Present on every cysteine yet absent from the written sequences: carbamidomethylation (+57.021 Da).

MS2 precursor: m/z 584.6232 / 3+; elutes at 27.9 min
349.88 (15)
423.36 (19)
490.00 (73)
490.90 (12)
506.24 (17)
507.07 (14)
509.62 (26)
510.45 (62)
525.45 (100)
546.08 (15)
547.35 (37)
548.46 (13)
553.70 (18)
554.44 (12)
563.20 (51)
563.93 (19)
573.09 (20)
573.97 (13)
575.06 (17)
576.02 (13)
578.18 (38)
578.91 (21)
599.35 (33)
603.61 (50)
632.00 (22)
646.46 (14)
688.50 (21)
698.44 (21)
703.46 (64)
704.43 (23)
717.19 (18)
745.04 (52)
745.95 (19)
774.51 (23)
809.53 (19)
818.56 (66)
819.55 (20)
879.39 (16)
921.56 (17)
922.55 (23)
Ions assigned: 547.35 = y5; 646.46 = y6; 703.46 = y7; 774.51 = y8; 423.36 = b3; 879.39 = b7; 490.00 = b8^2; 525.45 = b9^2; 553.70 = b10^2; 603.61 = b11^2; 632.00 = b12^2; 688.50 = b13^2; 506.24 = b4-H2O; 578.91 = prec-H2O^3; 548.46 = y5 13C; 704.43 = y7 13C
Peptide call: CVYTEPEVAGVGLTEK
Conf.: probable, 90%
Formula: C76H122N18O27S; Calculated monoisotopic mass: 1750.8448 Da; Explained intensity: 46%; Cleavages seen: 8 of 15; Residues whose order the peaks leave open: C1-Y3, T4-E7, T14-K16

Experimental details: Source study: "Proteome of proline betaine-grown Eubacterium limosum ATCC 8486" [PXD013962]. Organism(s): Eubacterium limosum. Recorded for this sample: strain: ATCC 8486; material: cells; medium: defined medium with 50 mM proline betaine; treatment: growth substrate proline betaine. Protease for the digest: trypsin. Analysis was carried out on Orbitrap Fusion. Fragment masses are of low resolution, good to about 0.5 m/z.